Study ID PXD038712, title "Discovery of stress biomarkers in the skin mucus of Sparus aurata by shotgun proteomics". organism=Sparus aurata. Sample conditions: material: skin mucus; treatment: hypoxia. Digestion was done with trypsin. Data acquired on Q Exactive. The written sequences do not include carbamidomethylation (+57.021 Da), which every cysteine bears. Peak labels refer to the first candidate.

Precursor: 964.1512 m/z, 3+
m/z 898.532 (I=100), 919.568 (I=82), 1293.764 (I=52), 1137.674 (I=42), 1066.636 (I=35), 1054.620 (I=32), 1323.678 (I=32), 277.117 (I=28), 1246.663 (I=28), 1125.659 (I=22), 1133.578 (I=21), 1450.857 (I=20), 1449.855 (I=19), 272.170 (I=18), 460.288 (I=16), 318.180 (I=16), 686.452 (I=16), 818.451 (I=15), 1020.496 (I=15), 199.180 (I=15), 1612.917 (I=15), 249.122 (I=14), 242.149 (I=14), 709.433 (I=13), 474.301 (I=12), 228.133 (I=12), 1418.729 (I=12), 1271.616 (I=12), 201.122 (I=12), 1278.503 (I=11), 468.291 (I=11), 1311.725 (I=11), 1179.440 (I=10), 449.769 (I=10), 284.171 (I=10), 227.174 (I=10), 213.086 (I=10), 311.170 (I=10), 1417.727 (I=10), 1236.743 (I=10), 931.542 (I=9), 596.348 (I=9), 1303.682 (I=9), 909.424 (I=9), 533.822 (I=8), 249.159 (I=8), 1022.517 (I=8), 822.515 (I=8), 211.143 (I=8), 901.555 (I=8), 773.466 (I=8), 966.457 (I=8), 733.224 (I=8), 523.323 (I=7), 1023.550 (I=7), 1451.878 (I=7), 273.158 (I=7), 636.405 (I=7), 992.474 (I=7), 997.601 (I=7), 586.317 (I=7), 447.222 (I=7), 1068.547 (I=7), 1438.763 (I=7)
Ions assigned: 228.133 [internal-GVA], 284.171 [y2+], 318.180 [b3+], 447.222 [b4+], 460.288 [y8++], 468.291 [y4+], 523.323 [internal-PLLQA], 533.822 [y9++], 596.348 [y5+], 636.405 [internal-PLLQAL], 709.433 [y6+], 822.515 [y7+], 919.568 [y8+], 1066.636 [y9+], 1137.674 [y10+], 1179.440 [b12+], 1236.743 [y11+], 1278.503 [b13+], 1293.764 [y12+], 1449.855 [y14+], 1450.857 [y14+ isotope], 1612.917 [y15+]
Suggested sequence: AVFESADDDGGDVYGVGVAFPLLQALHK [99%]
PTMs: none
Calculated monoisotopic mass: 2889.4185 Da
Mass error: +4.6 ppm
Protein's organism: Sparus aurata
Residues the ladder does not order: A1-F3, S5-D12, G15-V16, A25-L26, H27-K28